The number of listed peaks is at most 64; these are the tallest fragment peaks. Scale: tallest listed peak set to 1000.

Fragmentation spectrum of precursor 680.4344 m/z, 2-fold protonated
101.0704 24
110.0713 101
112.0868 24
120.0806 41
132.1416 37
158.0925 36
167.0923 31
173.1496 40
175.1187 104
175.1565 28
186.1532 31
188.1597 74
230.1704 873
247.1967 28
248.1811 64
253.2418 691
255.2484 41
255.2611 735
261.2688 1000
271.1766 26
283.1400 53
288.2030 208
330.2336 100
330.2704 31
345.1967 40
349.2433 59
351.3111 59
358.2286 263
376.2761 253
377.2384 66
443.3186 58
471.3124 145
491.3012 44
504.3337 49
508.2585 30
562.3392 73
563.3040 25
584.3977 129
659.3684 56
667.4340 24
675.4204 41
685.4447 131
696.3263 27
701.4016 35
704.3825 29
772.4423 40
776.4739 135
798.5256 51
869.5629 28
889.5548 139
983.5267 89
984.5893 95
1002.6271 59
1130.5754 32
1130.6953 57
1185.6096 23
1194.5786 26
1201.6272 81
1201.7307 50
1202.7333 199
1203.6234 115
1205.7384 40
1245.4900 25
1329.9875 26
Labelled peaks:
* 376.2761 = y1+ +K(tmt)
* 491.3012 = y2+ +D
* 562.3392 = y3+ +A
* 675.4204 = y4+ +L
* 776.4739 = y5+ +T
* 889.5548 = y6+ +L
* 1002.6271 = y7+ +I
* 358.2286 = b1+ +(tmt)-Q
* 471.3124 = b2+ +I
* 584.3977 = b3+ +L
* 685.4447 = b4+ +T
* 798.5256 = b5+ +L
* 869.5629 = b6+ +A
* 984.5893 = b7+ +D
* 667.4340 = b4-H2O+
* 330.2336 = a1+
* 443.3186 = a2+
* 101.0704 = imm Q
* 230.1704 = tag ion
Best candidate: (tmt)-QILTLADK(tmt)
Confidence: very high
Modifications: a TMT 6/10/11-plex tag on the N-terminus and a TMT 6/10/11-plex tag on K8 | Chemical formula: C56[13C]8H112N12[15N]2O17 | Matched intensity: 36% | Backbone bonds with an ion: 7 of 7 | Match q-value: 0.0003 | Observed mass: 1358.854 Da | Order not fixed by the main ion series: none

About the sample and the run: The biological material was derived from Mytilus galloprovincialis. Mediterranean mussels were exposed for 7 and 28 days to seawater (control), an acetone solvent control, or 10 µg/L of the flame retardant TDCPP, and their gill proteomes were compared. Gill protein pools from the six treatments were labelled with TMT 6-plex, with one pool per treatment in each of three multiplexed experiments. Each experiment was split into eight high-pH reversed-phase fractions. Sample details: run type: fraction series; material: gills; mixed conditions: control, solvent control (acetone) and TDCPP 10 µg/L at 7 and 28 days; extract: high pH reversed-phase peptide fraction; fraction: fraction 6. The digestion used trypsin. Data acquired on LTQ Orbitrap Elite.